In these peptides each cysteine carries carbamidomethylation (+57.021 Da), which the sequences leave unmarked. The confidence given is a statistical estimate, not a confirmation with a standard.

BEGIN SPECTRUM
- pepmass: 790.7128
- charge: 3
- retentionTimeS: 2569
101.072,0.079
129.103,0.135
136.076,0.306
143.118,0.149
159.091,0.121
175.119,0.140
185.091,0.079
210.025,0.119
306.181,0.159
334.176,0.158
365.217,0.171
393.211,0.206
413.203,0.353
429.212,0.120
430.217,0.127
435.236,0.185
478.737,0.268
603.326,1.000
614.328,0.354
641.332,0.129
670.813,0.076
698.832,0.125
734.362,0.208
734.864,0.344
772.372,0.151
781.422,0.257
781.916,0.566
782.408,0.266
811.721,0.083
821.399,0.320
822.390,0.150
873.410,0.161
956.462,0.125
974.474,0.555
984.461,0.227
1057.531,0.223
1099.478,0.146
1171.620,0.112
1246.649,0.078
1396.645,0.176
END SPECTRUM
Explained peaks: 101.072 is imm(Q), 136.076 is imm(Y), 175.119 is y1, 185.091 is internal-PS, 413.203 is internal-PSLD, 429.212 is internal-PAPY, 435.236 is y3, 478.737 is b8-H2O++, 603.326 is y5, 641.332 is b5, 698.832 is y12++, 734.362 is y6, 772.372 is b6, 821.399 is y7, 873.410 is b7, 956.462 is b8-H2O, 974.474 is b8, 984.461 is y8, 1099.478 is y9, 1396.645 is y12
Candidates:
  RLQNEMTTPSLDYSMPAPYR: near certain
Modified residues: none | Precursor error: +0.9 ppm | Backbone bonds with an ion: 11 of 19 | Organism: Homo sapiens | Order not shown by the fragments: R1-E5, P9-L11, P16-A17, P18-Y19

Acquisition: The sample analysed here came from Homo sapiens. Experimental condition: strain: HEK293T; medium: DMEM with 10% fetal calf serum and 2 mM glutamine; method: Q Exactive, HCD, label-free. Protease: trypsin. Fragmentation by HCD.